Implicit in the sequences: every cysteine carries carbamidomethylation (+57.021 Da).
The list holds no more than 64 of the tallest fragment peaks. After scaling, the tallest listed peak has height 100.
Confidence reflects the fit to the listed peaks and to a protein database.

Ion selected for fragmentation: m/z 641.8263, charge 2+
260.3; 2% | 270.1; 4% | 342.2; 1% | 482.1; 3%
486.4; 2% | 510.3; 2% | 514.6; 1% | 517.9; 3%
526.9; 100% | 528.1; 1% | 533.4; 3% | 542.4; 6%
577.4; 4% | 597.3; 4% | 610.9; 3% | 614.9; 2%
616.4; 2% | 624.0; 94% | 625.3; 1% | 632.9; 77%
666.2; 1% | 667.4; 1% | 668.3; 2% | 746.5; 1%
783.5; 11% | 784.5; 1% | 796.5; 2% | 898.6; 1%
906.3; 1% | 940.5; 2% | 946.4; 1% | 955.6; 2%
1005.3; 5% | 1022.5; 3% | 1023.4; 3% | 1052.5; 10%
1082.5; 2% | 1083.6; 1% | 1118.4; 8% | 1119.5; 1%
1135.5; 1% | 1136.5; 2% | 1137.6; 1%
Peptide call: ETPGDWSHIIK
P(correct): 99%
Alternatives: nothing close
Calculated monoisotopic mass: 1281.6354 Da
Error: +2.1 ppm
Intensity explained: 62%
Cleavages seen: 6 of 10
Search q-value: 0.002
Protein match: Aspartate aminotransferase, cytoplasmic (Os01g0760600, P37833)
Neutral mass: 1281.638 Da
Ion assignments:
ion	m/z
y2	260.3
y4	510.3
y5	597.3
y6	783.5
y9	1052.5
y9^2	526.9
y10^2	577.4
b9	1023.4
y9-H2O^2	517.9
b5-H2O	482.1
b6-H2O	668.3
b9-H2O	1005.3
b10-H2O	1118.4
p-H2O^2	632.9
y6 M+1	784.5
b10-H2O M+1	1119.5

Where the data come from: The biological material was derived from Oryza sativa. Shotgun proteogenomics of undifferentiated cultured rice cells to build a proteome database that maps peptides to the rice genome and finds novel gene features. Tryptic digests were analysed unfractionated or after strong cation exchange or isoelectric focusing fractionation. Recorded for this sample: material: undifferentiated cultured cells; extract: tryptic digest. For digestion, trypsin was used. Instrument | LTQ Orbitrap. Low-resolution MS/MS; allow 0.5 m/z on fragment masses.